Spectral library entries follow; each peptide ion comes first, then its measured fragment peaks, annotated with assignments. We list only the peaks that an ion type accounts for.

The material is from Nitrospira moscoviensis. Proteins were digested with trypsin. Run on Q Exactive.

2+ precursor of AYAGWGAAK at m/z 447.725
pk 136.075 100 = Imm-Y
pk 207.112 79 = a2
pk 660.343 22 = y7
pk 235.106 20 = b2
pk 346.207 13 = y4
pk 129.102 11 = y1-H2O
pk 218.149 11 = y2
pk 589.307 11 = y6
pk 147.112 9 = y1
pk 159.091 8 = Imm-W
pk 84.081 7 = Imm-K-NH3
pk 372.166 5 = int AGWG
pk 289.185 5 = y3
pk 301.128 4 = int GWG
pk 130.085 4 = y1-NH3
pk 532.289 4 = y5
pk 315.143 3 = int AGW
pk 244.107 3 = int GW
pk 200.138 3 = y2-H2O
pk 129.065 2 = int AG
pk 101.071 2 = int AG-CO
pk 200.102 1 = int GAA
Probability: 99%

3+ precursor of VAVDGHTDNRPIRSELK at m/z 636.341
pk 143.118 100 = a2
pk 171.113 96 = b2
pk 761.908 76 = y13++
pk 556.832 72 = y9++
pk 819.423 46 = y14++
pk 868.957 34 = y15++
pk 904.479 20 = y16++
pk 842.514 19 = y7
pk 260.198 17 = y2
pk 810.911 14 = y14-NH3++
pk 147.113 13 = y1
pk 753.401 12 = y13-NH3++
pk 664.872 11 = y11++
pk 733.399 11 = y12++
pk 195.088 11 = int GH
pk 548.323 11 = y9-NH3++
pk 752.905 10 = y13-H2O++
pk 411.164 10 = int DGHT
pk 795.363 9 = b8
pk 603.321 9 = y16+++
pk 860.444 9 = y15-NH3++
pk 310.116 8 = int DGH
pk 1113.665 8 = y9 iso1
pk 810.421 8 = y14-H2O++
pk 1112.666 8 = y9
pk 895.470 8 = y16-H2O++
pk 614.347 7 = y10++
pk 215.102 6 = int VD
pk 859.954 6 = y15-H2O++
pk 546.619 6 = y14+++
pk 547.827 5 = y9-H2O++
Probability: 99%

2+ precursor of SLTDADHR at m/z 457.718
pk 173.128 100 = a2
pk 312.176 56 = y2
pk 86.097 35 = Imm-L/I
pk 175.118 19 = y1
pk 201.122 19 = b2
pk 714.313 18 = y6
pk 110.071 12 = Imm-H
pk 498.239 11 = y4
pk 613.266 9 = y5
pk 74.060 7 = Imm-T
pk 357.660 6 = y6++
pk 348.655 4 = y6-H2O++
pk 217.081 4 = int TD
pk 294.166 4 = y2-H2O
pk 189.086 3 = int TD-CO
pk 307.136 3 = y5++
pk 112.087 3 = Imm-R-NH3
pk 159.076 3 = int DA-CO
pk 157.107 2 = y1-H2O
pk 427.204 2 = y3
pk 197.128 2 = int LT-H2O
pk 295.147 2 = y2-NH3
pk 158.092 2 = y1-NH3
pk 696.298 2 = y6-H2O
pk 187.071 2 = int DA
pk 187.143 2 = int LT-CO
pk 249.623 1 = y4++
pk 215.138 1 = int LT
pk 199.071 1 = int TD-H2O
pk 480.229 1 = y4-H2O
Probability: 99%

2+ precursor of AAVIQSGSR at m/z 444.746
pk 72.081 100 = Imm-V
pk 86.096 70 = Imm-L/I
pk 630.316 47 = y6-NH3
pk 534.260 45 = y5
pk 242.148 40 = b3
pk 647.343 38 = y6
pk 143.081 30 = b2
pk 406.201 29 = y4
pk 115.086 29 = a2
pk 175.118 26 = y1
pk 185.164 23 = int VI-CO
pk 517.232 13 = y5-NH3
pk 158.091 10 = y1-NH3
pk 101.071 9 = Imm-Q
pk 746.416 8 = y7
pk 112.087 8 = Imm-R-NH3
pk 516.250 7 = y5-H2O
pk 213.157 6 = int VI
pk 84.044 6 = Imm-Q-NH3
pk 143.117 5 = int AV-CO
pk 319.169 5 = y3
pk 171.111 4 = int AV
pk 244.138 4 = y2-H2O
pk 258.628 4 = y5-H2O++
Probability: 99%